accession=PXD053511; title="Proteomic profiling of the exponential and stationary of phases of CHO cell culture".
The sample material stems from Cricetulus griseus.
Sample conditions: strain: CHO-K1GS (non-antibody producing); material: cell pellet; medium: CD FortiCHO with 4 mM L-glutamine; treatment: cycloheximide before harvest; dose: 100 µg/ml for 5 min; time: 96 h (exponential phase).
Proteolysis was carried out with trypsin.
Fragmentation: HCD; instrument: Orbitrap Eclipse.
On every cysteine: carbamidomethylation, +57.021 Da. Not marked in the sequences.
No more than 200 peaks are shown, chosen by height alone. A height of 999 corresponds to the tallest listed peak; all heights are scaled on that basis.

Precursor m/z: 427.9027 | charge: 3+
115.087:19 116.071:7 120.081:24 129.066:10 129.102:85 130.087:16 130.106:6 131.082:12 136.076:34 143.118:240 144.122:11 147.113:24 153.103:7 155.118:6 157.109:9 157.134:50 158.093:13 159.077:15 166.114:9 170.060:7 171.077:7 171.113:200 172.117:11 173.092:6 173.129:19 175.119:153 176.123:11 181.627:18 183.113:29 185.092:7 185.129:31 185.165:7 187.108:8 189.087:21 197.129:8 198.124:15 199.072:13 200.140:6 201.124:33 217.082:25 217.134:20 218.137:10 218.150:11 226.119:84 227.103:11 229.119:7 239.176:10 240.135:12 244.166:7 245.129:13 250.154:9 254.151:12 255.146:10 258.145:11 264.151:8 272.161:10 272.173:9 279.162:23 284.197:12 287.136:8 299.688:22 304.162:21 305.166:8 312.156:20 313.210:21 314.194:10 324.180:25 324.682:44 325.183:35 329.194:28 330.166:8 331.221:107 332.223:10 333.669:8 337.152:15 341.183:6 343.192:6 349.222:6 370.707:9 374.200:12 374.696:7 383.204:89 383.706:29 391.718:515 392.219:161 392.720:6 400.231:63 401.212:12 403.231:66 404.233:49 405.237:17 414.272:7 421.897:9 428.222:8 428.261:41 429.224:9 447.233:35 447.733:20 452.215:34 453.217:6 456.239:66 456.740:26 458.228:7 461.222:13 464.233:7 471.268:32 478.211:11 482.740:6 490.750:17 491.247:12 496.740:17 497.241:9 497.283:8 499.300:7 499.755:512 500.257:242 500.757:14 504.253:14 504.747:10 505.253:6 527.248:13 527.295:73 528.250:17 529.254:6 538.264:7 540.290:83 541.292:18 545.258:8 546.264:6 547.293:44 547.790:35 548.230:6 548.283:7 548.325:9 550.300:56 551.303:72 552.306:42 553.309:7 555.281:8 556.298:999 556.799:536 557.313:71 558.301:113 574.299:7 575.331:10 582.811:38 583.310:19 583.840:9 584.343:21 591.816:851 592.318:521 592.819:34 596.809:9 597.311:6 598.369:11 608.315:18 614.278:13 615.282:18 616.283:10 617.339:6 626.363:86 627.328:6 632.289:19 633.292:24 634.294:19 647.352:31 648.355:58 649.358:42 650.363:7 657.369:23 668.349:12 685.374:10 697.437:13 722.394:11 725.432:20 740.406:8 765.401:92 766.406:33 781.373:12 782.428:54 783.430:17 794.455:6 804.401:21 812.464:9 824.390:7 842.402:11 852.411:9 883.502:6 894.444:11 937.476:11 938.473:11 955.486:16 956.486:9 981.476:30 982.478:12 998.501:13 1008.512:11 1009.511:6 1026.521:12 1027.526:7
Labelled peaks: 175.12 = y1 | 331.22 = y2 | 166.11 = y2^2 | 557.31 = y4 | 279.16 = y4^2 | 685.37 = y5 | 343.19 = y5^2 | 782.43 = y6 | 391.72 = y6^2 | 456.24 = y7^2 | 998.50 = y8 | 499.76 = y8^2 | 556.30 = y9^2 | 591.82 = y10^2 | 171.11 = b2 | 284.20 = b3 | 157.11 = y1-18 | 158.09 = y1-17 | 313.21 = y2-18 | 314.19 = y2-17 | 540.29 = y4-17 | 668.35 = y5-17 | 765.40 = y6-17 | 383.20 = y6-17^2 | 894.44 = y7-17 | 447.23 = y7-18^2 | 981.48 = y8-17 | 490.75 = y8-18^2 | 547.29 = y9-18^2 | 582.81 = y10-18^2 | 153.10 = b2-18 | 143.12 = a2 | 421.90 = precursor-18^3 | 157.13 = int. AL-28 | 173.13 = int. LS-28 | 183.11 = int. LS-18 | 185.13 = int. AL | 189.09 = int. SE-28 | 198.12 = int. PQ-28 | 199.07 = int. SE-18 | 201.12 = int. LS | 217.08 = int. SE | 226.12 = int. PQ | 227.10 = int. EP | 254.15 = int. ALS-18 | 272.16 = int. ALS | 312.16 = int. LSE-18 | 330.17 = int. LSE | 452.22 = int. EPQP | 608.32 = int. PQPER | 144.12 = a2 isotope | 172.12 = b2 isotope | 176.12 = y1 isotope | 332.22 = y2 isotope | 383.71 = y6-17^2 isotope | 392.22 = y6^2 isotope | 392.72 = y6^2 2nd isotope | 447.73 = y7-18^2 isotope | 453.22 = int. EPQP isotope | 456.74 = y7^2 isotope | 491.25 = y8-18^2 isotope | 500.26 = y8^2 isotope | 500.76 = y8^2 2nd isotope | 541.29 = y4-17 isotope | 547.79 = y9-18^2 isotope | 556.80 = y9^2 isotope | 583.31 = y10-18^2 isotope | 592.32 = y10^2 isotope | 592.82 = y10^2 2nd isotope | 766.41 = y6-17 isotope | 783.43 = y6 isotope | 982.48 = y8-17 isotope
Call: VALSEPQPERR (prob. 99%)
PTMs: none | Theoretical neutral mass: 1280.6837 Da | Explained intensity: 75% | Bond coverage: 9 of 10 | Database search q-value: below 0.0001
Another precursor seems to contribute: KEAESSPFVER, charge 3, m/z 426.88; its peaks: 258.15 = b2 | 304.16 = y2 | 403.23 = y3 | 458.23 = b4 | 545.26 = b5 | 550.30 = y4 | 632.29 = b6 | 647.35 = y5